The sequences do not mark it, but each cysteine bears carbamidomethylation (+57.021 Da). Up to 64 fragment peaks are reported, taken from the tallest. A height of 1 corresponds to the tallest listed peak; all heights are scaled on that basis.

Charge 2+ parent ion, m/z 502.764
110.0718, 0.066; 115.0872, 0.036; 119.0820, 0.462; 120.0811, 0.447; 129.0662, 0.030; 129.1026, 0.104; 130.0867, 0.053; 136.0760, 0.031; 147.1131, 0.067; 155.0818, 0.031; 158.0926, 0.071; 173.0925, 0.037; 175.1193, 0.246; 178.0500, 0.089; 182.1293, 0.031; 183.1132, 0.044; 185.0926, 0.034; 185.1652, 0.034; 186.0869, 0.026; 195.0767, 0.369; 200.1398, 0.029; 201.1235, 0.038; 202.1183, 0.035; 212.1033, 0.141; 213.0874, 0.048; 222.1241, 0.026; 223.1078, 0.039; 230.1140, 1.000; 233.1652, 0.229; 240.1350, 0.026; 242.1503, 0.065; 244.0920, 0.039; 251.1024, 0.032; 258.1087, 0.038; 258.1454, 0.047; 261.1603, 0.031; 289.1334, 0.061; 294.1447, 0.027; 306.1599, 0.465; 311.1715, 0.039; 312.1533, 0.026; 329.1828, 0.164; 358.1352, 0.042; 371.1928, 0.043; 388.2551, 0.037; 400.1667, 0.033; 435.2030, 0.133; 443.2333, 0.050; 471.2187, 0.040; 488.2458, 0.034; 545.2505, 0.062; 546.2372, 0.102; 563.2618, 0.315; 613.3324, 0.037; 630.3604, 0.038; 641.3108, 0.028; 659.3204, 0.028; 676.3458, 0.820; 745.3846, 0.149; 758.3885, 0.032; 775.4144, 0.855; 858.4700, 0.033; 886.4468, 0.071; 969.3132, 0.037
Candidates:
- TQVLQEMR: 99%
Modifications: none; Molecular formula: C41H73N13O14S; Explained intensity: 62%; Organism: Homo sapiens; Precursor neutral mass: 1003.513 Da; Order not shown by the fragments: T1-Q2
Peak assignments: y1-NH3 158.0926, y1 175.1193, a2 202.1183, b2-H2O 212.1033, b2-NH3 213.0874, b2 230.1140, internal LQ 242.1503, internal QE 258.1087, y2-NH3 289.1334, y2 306.1599, b3-H2O 311.1715, b3-NH3 312.1533, b3 329.1828, internal LQE 371.1928, y3 435.2030, y7-H2O 2+ 443.2333, y4-H2O 545.2505, y4-NH3 546.2372, y4 563.2618, y5-NH3 659.3204, y5 676.3458, y6-NH3 758.3885, y6 775.4144, y7-NH3 886.4468

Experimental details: The sample analysed here came from Homo sapiens. The method of fragmentation was HCD.